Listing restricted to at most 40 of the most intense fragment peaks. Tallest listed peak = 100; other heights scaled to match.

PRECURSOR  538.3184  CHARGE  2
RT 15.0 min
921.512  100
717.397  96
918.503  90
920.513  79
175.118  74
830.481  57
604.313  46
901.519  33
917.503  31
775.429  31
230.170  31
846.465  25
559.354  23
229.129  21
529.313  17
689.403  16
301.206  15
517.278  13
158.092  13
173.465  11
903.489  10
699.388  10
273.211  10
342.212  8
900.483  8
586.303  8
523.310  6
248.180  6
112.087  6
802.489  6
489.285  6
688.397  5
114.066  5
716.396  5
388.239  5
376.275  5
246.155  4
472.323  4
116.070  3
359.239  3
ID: [TMT6plex]-ASESLLAR [confident]
Theoretical neutral mass: 1074.6236 Da; Precursor error: -1.3 ppm; Explained intensity: 59%; Bond coverage: 7 of 7; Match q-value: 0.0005; Organism: Chaetomium thermophilum; Neutral mass: 1074.622 Da
Explained peaks: {"175.118": "y1", "246.155": "y2", "359.239": "y3", "472.323": "y4", "559.354": "y5", "688.397": "y6", "775.429": "y7", "301.206": "b1", "388.239": "b2", "517.278": "b3", "604.313": "b4", "717.397": "b5", "830.481": "b6", "901.519": "b7", "158.092": "y1-NH3", "229.129": "y2-NH3", "342.212": "y3-NH3", "586.303": "b4-H2O", "699.388": "b5-H2O", "273.211": "a1", "489.285": "a3", "689.403": "a5", "802.489": "a6", "529.313": "prec-H2O(2+)", "112.087": "imm(R-NH3)", "230.170": "tag ion"}

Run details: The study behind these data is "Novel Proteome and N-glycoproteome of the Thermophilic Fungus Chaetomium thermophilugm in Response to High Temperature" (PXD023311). The biological material was derived from Thermochaetoides thermophila. Sample details: strain: CGMCC 3.17990; material: mycelium; medium: CCM medium; time: 3 days growth; temperature: 30, 50 and 55 °C mixed in one TMT set; fraction: 2. Proteins were proteolysed with trypsin. Fragment spectra were generated by HCD and measured on Q Exactive Plus.